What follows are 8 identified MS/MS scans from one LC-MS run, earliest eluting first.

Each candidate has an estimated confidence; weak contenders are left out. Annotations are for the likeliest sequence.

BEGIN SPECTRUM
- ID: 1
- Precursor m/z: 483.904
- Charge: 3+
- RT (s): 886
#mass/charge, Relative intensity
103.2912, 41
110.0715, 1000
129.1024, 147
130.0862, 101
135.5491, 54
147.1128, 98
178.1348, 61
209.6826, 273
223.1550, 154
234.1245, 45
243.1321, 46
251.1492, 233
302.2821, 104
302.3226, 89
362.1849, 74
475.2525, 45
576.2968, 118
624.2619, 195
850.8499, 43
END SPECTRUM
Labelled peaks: 147.1128 -> y1, 475.2525 -> y4, 576.2968 -> y5, 251.1492 -> b2, 624.2619 -> b5, 129.1024 -> y1-18, 130.0862 -> y1-17, 362.1849 -> b3-18, 223.1550 -> a2, 243.1321 -> LE internal, 110.0715 -> immonium H
Peptide: HLEEDLHTAQEK, 90%
Chemical formula: C61H96N18O23
Precursor neutral mass: 1448.690 Da
Order not shown by the fragments: H1-L2, E3-D5, L6-H7, A9-E11

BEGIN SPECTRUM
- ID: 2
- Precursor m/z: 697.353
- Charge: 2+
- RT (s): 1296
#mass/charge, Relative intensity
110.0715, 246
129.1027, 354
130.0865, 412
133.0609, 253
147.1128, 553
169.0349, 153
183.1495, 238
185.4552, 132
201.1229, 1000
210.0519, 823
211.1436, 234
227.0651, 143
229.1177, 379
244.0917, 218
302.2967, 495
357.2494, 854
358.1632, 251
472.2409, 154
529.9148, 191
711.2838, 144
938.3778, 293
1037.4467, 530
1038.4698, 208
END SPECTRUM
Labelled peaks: 147.1128 -> y1, 357.2494 -> y3, 229.1177 -> b2, 358.1632 -> b3, 938.3778 -> b8, 1037.4467 -> b9, 129.1027 -> y1-18, 130.0865 -> y1-17, 201.1229 -> a2, 183.1495 -> PL-28 internal, 211.1436 -> PL internal, 110.0715 -> immonium H
Peptide: DLEEDHAQVPLK, 90%
Chemical formula: C60H96N16O22
Precursor neutral mass: 1392.691 Da
Order not shown by the fragments: D1-L2, E4-Q8, P10-L11

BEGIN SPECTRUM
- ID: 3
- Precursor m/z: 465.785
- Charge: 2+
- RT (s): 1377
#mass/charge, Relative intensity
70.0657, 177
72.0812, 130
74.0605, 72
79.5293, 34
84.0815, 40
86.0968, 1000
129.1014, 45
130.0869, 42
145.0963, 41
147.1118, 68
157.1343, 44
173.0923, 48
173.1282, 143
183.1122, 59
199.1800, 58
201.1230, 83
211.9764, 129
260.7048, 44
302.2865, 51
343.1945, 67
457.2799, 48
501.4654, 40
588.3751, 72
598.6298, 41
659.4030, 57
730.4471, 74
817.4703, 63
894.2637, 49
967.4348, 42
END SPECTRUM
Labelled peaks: 147.1118 -> y1, 588.3751 -> y5, 659.4030 -> y6, 730.4471 -> y7, 817.4703 -> y8, 201.1230 -> b2, 343.1945 -> b4, 129.1014 -> y1-18, 130.0869 -> y1-17, 457.2799 -> y4-18, 183.1122 -> b2-18, 173.1282 -> a2, 84.0815 -> immonium K-17, 86.0968 -> immonium L/I
Peptide: LSAALQSLK, 90%
Chemical formula: C41H75N11O13
Precursor neutral mass: 929.555 Da
Order not shown by the fragments: L5-L8

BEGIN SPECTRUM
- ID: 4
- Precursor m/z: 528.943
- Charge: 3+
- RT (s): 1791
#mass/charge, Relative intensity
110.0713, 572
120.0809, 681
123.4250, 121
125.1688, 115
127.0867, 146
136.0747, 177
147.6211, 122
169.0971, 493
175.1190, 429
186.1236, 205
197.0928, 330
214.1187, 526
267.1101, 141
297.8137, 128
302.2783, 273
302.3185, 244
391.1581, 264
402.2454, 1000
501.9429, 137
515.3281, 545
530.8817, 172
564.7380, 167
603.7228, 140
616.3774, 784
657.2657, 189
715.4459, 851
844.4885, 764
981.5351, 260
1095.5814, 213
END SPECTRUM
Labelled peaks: 175.1190 -> y1, 402.2454 -> y4, 515.3281 -> y5, 616.3774 -> y6, 715.4459 -> y7, 844.4885 -> y8, 1095.5814 -> y10, 214.1187 -> b2, 197.0928 -> b2-17, 186.1236 -> a2, 267.1101 -> HE internal, 391.1581 -> NFE internal, 110.0713 -> immonium H, 120.0809 -> immonium F
Peptide: VNFENHEVTLGGLR, 99%
Chemical formula: C69H109N21O22
Precursor neutral mass: 1583.807 Da
Order not shown by the fragments: V1-N2, F3-E4, N5-H6, G11-L13

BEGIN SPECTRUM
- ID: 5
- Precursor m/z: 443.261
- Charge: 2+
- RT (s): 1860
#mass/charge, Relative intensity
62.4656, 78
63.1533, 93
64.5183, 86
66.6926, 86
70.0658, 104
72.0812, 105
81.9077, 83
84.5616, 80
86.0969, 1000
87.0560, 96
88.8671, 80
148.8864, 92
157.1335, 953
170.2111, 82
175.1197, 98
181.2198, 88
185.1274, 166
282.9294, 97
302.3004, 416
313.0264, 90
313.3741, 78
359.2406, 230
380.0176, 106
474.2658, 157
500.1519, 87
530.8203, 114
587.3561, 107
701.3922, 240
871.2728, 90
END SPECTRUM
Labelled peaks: 175.1197 -> y1, 359.2406 -> y3, 474.2658 -> y4, 587.3561 -> y5, 701.3922 -> y6, 185.1274 -> b2, 157.1335 -> a2, 86.0969 -> immonium L/I, 87.0560 -> immonium N
Peptide: ALNLDALR, 90%
Chemical formula: C38H68N12O12
Precursor neutral mass: 884.507 Da
Order not shown by the fragments: A1-L2, A6-L7

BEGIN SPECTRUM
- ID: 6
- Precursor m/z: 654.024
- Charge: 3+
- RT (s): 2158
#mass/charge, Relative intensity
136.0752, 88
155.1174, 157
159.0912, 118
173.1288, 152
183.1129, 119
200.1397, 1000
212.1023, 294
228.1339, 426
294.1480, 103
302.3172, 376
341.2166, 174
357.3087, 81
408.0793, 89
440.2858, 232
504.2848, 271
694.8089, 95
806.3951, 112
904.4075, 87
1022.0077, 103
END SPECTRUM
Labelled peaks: 294.1480 -> y2, 504.2848 -> y4, 228.1339 -> b2, 341.2166 -> b3, 440.2858 -> b4, 200.1397 -> a2, 212.1023 -> PN internal, 159.0912 -> immonium W
Peptide: NIIVPNPTWGNHIPIM[Oxidation]K, 85%
Chemical formula: C90H142N24O23S
Precursor neutral mass: 1959.050 Da
Order not shown by the fragments: N1-I2, P5-I13, P14-I15, M16-K17

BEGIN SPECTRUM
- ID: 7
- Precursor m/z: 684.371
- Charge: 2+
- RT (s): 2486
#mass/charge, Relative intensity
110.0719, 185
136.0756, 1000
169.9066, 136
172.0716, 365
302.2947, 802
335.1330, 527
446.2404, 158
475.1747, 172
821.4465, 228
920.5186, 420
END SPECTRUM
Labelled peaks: 821.4465 -> y7, 920.5186 -> y8, 172.0716 -> b2, 335.1330 -> b3, 136.0756 -> immonium Y
Peptide: GNYIVSLNNFVK, 90%
Chemical formula: C63H98N16O18
Precursor neutral mass: 1366.727 Da
Order not shown by the fragments: G1-N2, S6-K12

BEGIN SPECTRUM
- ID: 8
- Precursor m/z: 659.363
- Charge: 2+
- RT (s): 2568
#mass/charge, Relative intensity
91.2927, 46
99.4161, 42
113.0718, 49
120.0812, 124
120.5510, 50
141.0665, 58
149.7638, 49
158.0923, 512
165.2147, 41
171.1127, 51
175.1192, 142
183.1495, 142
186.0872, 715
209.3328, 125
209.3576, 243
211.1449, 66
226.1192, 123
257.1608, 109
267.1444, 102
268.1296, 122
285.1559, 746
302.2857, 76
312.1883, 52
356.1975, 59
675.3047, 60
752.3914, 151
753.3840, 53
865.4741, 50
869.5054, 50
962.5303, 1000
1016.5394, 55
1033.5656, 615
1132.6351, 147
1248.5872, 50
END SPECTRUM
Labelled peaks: 175.1192 -> y1, 752.3914 -> y6, 865.4741 -> y7, 962.5303 -> y8, 1033.5656 -> y9, 1132.6351 -> y10, 186.0872 -> b2, 285.1559 -> b3, 356.1975 -> b4, 1016.5394 -> y9-17, 267.1444 -> b3-18, 268.1296 -> b3-17, 158.0923 -> a2, 257.1608 -> a3, 171.1127 -> AV internal, 183.1495 -> PL-28 internal, 211.1449 -> PL internal, 120.0812 -> immonium F
Peptide: NAVAPLTSIFER, 99%
Chemical formula: C59H96N16O18
Species: Rhizopus oryzae
Precursor neutral mass: 1316.711 Da
Order not shown by the fragments: N1-A2, T7-E11

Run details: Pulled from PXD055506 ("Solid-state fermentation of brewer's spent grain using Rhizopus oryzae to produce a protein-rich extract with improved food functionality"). Species listed for the study: Hordeum vulgare and Rhizopus arrhizus. Experimental condition: treatment: solid-state fermentation with Rhizopus oryzae; material: brewer's spent grain. Protease for the digest: trypsin. The instrument in this experiment was Q Exactive HF; ions were fragmented by HCD.